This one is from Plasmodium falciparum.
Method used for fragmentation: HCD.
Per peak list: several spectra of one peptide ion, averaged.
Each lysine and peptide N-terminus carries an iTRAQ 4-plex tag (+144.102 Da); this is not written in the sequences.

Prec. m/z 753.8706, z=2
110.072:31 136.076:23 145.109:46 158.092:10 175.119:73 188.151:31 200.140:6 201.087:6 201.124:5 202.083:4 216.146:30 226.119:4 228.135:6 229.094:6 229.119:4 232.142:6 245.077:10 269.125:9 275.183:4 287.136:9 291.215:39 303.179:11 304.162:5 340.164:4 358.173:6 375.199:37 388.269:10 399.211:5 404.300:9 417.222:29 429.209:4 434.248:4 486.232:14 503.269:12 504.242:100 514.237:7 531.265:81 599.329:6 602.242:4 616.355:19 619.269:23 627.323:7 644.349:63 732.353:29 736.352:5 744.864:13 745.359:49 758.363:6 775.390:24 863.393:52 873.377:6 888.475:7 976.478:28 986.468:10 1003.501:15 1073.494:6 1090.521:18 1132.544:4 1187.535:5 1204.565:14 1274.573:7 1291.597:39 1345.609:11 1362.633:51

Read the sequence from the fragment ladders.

The neutral mass is 1505.727 Da for the 2+ precursor at m/z 753.8706.

Start at 19.018 (water plus a proton) and follow the y series from the C-terminus:
y1 175.119: +156.101 = R
y2 304.162: +129.043 = E
y3 375.199: +71.037 = A
y4 504.242: +129.043 = E
y5 619.269: +115.027 = D
y6 732.353: +113.084 = L/I
y7 863.393: +131.040 = M
y8 976.478: +113.085 = L/I
y9 1090.521: +114.043 = N
y10 1204.565: +114.044 = N
y11 1291.597: +87.032 = S
MH+ minus the last y ion: 215.14 = A with the terminal +144.10

For the b series, read from the N-terminus and start from a proton (1.007):
b1 216.146: +215.139 = A with the terminal +144.10
b2 303.179: +87.033 = S
b3 417.222: +114.043 = N
b4 531.265: +114.043 = N
b5 644.349: +113.084 = L/I
b6 775.390: +131.041 = M
b7 888.475: +113.085 = L/I
b8 1003.501: +115.026 = D
b9 1132.544: +129.043 = E
Mass difference, last b ion to MH+ minus H2O: 356.18 = residues not identified by this step

Match: ASNNLMLDEAER, calculated mass 1505.727 Da. The masses do not tell L from I, so that choice is not read from the ladders.

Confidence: 0.99
Ions assigned: y_1 (175.119); y_2 (304.162); y_3 (375.199); y_4 (504.242); y_5 (619.269); y_6 (732.353); y_7 (863.393); y_8 (976.478); y_9 (1090.521); y_10 (1204.565); y_11 (1291.597); b_1 (216.146); b_2 (303.179); b_3 (417.222); b_4 (531.265); b_5 (644.349); b_6 (775.390); b_7 (888.475); b_8 (1003.501); b_9 (1132.544); y_1-NH3 (158.092); y_2-NH3 (287.136); y_3-NH3 (358.173); y_4-H2O (486.232); y_5-NH3 (602.242); y_9-NH3 (1073.494); y_10-NH3 (1187.535); y_11-NH3 (1274.573); b_3-H2O (399.211); b_4-NH3 (514.237); b_5-NH3 (627.323); b_6-NH3 (758.363); b_8-NH3 (986.468); a_1 (188.151); a_2 (275.183); a_4 (503.269); a_5 (616.355); p-H2O^2 (744.864); p-NH3^2 (745.359); NL-CO internal (200.140); EA internal (201.087); LD-CO internal (201.124); SN internal (202.083); NL internal (228.135); NN internal (229.094); LD internal (229.119); DE internal (245.077); SNNL internal (429.209); intact tag (145.109)